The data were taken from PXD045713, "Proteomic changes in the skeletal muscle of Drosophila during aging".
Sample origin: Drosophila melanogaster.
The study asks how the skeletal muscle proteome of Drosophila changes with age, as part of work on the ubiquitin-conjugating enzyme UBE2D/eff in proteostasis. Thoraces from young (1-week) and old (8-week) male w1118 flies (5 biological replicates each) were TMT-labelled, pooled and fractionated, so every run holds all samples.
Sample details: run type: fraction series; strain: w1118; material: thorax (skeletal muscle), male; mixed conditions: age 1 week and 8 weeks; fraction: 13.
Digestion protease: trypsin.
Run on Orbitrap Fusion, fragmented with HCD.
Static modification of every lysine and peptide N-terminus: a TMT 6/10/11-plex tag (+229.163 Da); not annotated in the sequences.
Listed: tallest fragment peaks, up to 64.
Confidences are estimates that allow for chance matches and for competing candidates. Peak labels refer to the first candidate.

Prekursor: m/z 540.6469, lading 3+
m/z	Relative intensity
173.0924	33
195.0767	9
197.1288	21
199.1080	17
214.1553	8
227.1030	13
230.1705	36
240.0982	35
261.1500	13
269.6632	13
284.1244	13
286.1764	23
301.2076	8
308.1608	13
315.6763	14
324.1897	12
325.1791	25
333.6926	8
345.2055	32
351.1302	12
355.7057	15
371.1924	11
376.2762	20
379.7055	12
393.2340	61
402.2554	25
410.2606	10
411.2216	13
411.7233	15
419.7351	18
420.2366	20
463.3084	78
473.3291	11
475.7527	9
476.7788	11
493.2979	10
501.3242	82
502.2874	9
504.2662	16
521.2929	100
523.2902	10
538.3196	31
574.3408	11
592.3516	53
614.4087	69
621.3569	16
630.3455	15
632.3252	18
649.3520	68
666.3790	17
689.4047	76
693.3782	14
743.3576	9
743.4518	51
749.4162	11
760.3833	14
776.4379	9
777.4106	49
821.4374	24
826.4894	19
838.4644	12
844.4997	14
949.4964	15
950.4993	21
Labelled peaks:
376.2762: y_1
463.3084: y_2
592.3516: y_3
689.4047: y_4
345.2055: y_4²⁺
776.4379: y_5
301.2076: b_1
402.2554: b_2
501.3242: b_3
614.4087: b_4
743.4518: b_5
844.4997: b_6
574.3408: y_3-H2O
826.4894: b_6-H2O
473.3291: a_3
230.1705: cleaved tag
Suggested sequence: ATVLETSPESK
Reliability: very strong
Molecular formula: C65[13C]8H124N14[15N]2O24
Calculated monoisotopic mass: 1618.9183 Da
Precursor error: +0.3 ppm
Intensity explained: 38%
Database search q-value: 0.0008
From protein: Titin (sls, Q9I7U4)
Residues: 12885-12895
Neutral mass: 1618.919 Da
Order not shown by the fragments: none